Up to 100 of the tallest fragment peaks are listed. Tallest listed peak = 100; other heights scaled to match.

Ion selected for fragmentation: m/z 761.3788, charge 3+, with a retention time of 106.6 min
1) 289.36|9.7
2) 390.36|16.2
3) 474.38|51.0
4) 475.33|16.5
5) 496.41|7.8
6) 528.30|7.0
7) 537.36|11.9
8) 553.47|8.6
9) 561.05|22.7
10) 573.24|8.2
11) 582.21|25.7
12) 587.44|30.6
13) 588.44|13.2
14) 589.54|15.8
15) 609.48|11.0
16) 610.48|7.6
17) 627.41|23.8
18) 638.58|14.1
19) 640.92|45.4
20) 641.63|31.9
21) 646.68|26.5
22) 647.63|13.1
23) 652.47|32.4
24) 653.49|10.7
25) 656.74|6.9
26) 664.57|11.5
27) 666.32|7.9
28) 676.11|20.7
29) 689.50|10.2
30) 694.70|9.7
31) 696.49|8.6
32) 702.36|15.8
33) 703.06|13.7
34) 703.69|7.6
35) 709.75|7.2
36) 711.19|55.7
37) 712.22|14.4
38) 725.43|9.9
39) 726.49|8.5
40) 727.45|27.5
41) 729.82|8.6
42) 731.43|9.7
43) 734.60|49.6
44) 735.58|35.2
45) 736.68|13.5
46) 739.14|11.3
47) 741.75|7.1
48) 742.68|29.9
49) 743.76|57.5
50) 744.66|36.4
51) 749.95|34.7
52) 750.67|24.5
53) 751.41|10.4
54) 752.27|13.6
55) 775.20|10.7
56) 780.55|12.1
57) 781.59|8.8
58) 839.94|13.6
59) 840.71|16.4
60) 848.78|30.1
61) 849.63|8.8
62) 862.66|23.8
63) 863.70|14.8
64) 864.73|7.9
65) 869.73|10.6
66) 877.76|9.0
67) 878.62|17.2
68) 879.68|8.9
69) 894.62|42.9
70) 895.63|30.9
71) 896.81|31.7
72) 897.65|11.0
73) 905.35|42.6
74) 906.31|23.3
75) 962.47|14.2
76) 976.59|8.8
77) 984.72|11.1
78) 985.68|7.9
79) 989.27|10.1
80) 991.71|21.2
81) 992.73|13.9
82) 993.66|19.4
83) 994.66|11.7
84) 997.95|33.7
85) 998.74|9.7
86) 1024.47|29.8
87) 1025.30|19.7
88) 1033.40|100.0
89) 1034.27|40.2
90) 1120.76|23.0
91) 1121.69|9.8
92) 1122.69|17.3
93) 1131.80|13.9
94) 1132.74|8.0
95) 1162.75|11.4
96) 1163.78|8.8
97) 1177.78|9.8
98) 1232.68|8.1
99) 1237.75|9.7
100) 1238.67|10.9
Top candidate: APVQNEAPALGGGEYQEPGGNVK 40%; else none of these 60%
Assigned peaks:
474.38	y5
475.33	y5 iso1
553.47	b12(2+)
589.54	y11(2+)
646.68	y13(2+) or b14(2+)
703.06	y14(2+)
905.35	b18(2+)
991.71	b10 or y9

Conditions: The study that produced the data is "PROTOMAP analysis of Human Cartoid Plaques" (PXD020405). organism=Homo sapiens. The digestion used trypsin. Fragmentation: CID. Fragment tolerance: 0.5 m/z.